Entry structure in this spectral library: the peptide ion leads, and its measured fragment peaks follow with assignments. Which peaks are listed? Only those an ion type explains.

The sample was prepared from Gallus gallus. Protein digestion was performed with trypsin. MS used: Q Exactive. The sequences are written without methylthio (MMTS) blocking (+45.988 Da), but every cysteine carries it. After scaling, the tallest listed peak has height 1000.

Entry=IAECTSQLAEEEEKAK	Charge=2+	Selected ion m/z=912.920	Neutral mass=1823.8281
102.055;115(immonium E) 129.101;385(y1-H2O) 147.113;197(y1) 157.133;514(a2) 185.129;891(b2) 216.098;70(int. SQ) 218.150;233(y2) 251.050;123(int. CT)
279.046;104(int. EC) 286.176;69(a3) 314.171;443(b3) 346.243;223(y3) 466.142;73(int. CTSQ) 475.287;206(y4) 604.331;186(y5) 733.373;242(y6)
756.333;174(y13^2) 811.855;88(y14-H2O^2) 820.854;247(y14^2) 856.376;244(y15^2) 862.414;453(y7) 933.453;1000(y8) 1046.534;749(y9) 1157.556;217(y10-NH3)
1174.587;308(y10) 1261.632;678(y11) 1362.671;442(y12) 1511.651;348(y13) 1640.690;174(y14)
Assignment confidence: very strong, 99%

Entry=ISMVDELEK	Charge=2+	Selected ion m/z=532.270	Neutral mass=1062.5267
102.055;208(immonium E) 104.053;462(immonium M) 147.112;630(y1) 173.128;1000(a2) 201.123;981(b2) 258.142;259(y2-H2O) 276.153;186(y2) 358.177;199(y6-NH3^2)
732.379;414(y6) 863.418;357(y7) 950.449;776(y8)
Assignment confidence: very strong, 99%